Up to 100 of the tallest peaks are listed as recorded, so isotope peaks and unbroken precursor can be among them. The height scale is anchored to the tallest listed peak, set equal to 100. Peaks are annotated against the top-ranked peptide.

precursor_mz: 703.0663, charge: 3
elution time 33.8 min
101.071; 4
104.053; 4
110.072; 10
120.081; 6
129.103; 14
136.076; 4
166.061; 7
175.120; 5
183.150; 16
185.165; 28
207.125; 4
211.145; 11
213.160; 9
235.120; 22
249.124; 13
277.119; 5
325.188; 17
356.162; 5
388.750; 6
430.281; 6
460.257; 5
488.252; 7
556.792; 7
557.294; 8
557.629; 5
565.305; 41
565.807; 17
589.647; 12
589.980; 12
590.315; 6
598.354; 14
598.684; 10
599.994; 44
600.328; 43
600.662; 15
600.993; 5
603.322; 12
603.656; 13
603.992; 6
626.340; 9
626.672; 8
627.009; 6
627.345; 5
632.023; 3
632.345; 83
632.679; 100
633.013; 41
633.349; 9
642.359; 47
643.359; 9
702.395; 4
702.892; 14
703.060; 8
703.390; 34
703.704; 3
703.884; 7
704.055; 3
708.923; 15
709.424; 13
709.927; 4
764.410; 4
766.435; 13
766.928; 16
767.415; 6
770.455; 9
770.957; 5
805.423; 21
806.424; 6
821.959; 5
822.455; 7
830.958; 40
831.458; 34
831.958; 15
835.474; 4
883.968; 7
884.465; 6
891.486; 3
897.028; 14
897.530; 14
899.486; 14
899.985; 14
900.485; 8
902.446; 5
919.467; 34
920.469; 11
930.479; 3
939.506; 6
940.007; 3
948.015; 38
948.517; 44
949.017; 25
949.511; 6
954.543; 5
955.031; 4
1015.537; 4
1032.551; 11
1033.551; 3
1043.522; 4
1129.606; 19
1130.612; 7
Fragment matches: 388.750 = y6++; 708.923 = y12++; 766.435 = y13++ +D; 830.958 = y14++ +E; 899.486 = y15++ +H; 599.994 = y15+++; 948.015 = y16++ +P; 632.345 = y16+++; 213.160 = b2+ +VI; 129.103 = y1-H2O+; 821.959 = y14-H2O++; 939.506 = y16-NH3++; 185.165 = a2+; 703.060 = precursor+++; 110.072 = imm(H); 120.081 = imm(F); 600.328 = y15+++ M+1; 600.662 = y15+++ M+2; 600.993 = y15+++ M+3; 632.679 = y16+++ M+1; 633.013 = y16+++ M+2; 633.349 = y16+++ M+3; 709.424 = y12++ M+1; 709.927 = y12++ M+2; 822.455 = y14-H2O++ M+1; 831.458 = y14++ M+1; 831.958 = y14++ M+2; 899.985 = y15++ M+1; 900.485 = y15++ M+2; 940.007 = y16-NH3++ M+1; 948.517 = y16++ M+1; 949.017 = y16++ M+2; 949.511 = y16++ M+3
Peptide: VIPHEDGILLEDIFGRRK [0.90]
Modified residues: none; Precursor mass error: +8.8 ppm; Explained intensity: 52%; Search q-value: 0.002; From protein: Predicted RNA-binding protein (SAMN02745219_00572, A0A1M6C2Q7); Observed mass: 2106.177 Da

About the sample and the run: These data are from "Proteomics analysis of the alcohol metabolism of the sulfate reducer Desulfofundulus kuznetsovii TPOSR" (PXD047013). Sample origin: Desulfofundulus sp. TPOSR. Proteins were cut into peptides with trypsin. Instrument and fragmentation method: Orbitrap Exploris 480, HCD.